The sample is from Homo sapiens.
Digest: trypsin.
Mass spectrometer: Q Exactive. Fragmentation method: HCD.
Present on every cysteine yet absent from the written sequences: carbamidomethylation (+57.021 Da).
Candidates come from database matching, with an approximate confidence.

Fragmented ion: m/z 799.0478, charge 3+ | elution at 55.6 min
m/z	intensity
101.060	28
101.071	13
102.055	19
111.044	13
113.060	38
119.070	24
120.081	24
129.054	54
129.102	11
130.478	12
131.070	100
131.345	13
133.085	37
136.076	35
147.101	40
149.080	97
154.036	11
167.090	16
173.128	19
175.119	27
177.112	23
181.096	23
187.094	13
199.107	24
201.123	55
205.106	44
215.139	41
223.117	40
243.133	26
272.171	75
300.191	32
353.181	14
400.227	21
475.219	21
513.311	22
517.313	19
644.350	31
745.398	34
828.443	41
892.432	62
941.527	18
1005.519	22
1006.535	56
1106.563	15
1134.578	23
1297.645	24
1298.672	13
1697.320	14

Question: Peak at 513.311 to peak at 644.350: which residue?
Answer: Spacing 131.039 -> methionine (M), residue mass 131.040.

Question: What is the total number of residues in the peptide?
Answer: It has 20 residues.

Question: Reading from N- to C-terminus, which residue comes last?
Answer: R, that is, arginine.

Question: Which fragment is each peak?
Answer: y1 +R 175.119; y2 +P 272.171; y3 +Q 400.227; y4 +L 513.311; y5 +M 644.350; y6 +T 745.398; y7 +M[Oxidation] 892.432; y8 +I 1005.519; y9 +T 1106.563; b2 +LE 243.133; a2 215.139; internal-EPTF 475.219; immonium Q 101.071; immonium E 102.055; immonium F 120.081

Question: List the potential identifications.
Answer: LEPTFESNNEQTIM[Oxidation]TMLQPR, probability 0.99

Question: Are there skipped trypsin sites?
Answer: Zero.

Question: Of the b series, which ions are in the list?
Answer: b2.

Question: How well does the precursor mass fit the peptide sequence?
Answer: We calculate m/z 799.0471, so the error is +0.8 ppm.

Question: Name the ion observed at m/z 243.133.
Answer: The peak at m/z 243.133 comes from b2, that is, the first 2 residues (LE), charge 1+.